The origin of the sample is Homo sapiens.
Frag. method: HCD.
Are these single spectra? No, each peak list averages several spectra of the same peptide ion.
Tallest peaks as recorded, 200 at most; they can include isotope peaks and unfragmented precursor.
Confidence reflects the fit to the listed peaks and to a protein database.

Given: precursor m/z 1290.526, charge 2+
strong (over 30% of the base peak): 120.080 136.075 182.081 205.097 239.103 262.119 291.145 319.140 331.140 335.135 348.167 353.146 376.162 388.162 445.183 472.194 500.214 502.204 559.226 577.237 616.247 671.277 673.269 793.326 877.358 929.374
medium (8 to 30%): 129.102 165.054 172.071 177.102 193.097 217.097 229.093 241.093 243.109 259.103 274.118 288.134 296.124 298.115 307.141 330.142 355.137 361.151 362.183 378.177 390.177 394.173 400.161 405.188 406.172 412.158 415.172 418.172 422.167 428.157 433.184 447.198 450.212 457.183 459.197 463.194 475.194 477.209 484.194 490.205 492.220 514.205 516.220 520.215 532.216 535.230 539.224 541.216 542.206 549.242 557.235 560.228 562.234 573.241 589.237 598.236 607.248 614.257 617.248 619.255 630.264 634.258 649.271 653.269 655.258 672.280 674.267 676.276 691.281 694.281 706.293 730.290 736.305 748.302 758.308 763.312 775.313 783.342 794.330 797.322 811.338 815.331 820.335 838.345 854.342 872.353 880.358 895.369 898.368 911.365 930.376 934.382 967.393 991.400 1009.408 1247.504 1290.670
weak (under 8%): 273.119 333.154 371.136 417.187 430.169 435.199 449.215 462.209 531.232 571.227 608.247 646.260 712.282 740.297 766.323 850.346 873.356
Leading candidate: GFGGASGGGYSSSGGFGGGFGGGSGGGFGGGY
Match confidence: 0.99
Mods: none
Formula: C112H146N32O40
Theoretical neutral mass: 2579.0374 Da
Source protein: Keratin, type I cytoskeletal 9 (KRT9, P35527)
Protein positions: 96-127
Organism: Homo sapiens
Labelled peaks: 182.081 y1 +Y, 239.103 y2 +G, 296.124 y3 +G, 353.146 y4 +G, 500.214 y5 +F, 557.235 y6 +G, 614.257 y7 +G, 671.277 y8 +G, 758.308 y9 +S, 815.331 y10 +G, 872.353 y11 +G, 929.374 y12 +G, 1247.504 y16, 205.097 b2 +GF, 262.119 b3 +G, 319.140 b4 +G, 390.177 b5 +A, 477.209 b6 +S, 811.338 b10, 898.368 b11 +S, 335.135 y4-18, 740.297 y9-18, 797.322 y10-18, 854.342 y11-18, 911.365 y12-18, 459.197 b6-18, 516.220 b7-18, 573.241 b8-18, 630.264 b9-18, 793.326 b10-18, 880.358 b11-18, 967.393 b12-18, 177.102 a2, 291.145 a4, 362.183 a5, 449.215 a6, 783.342 a10, 172.071 int GGG, 259.103 int SGGG, 273.119 int GGAS, 333.154 int FGGA, 120.080 imm(F), 136.075 imm(Y), 672.280 y8 isotope, 794.330 b10-18 isotope, 873.356 y11 isotope, 930.376 y12 isotope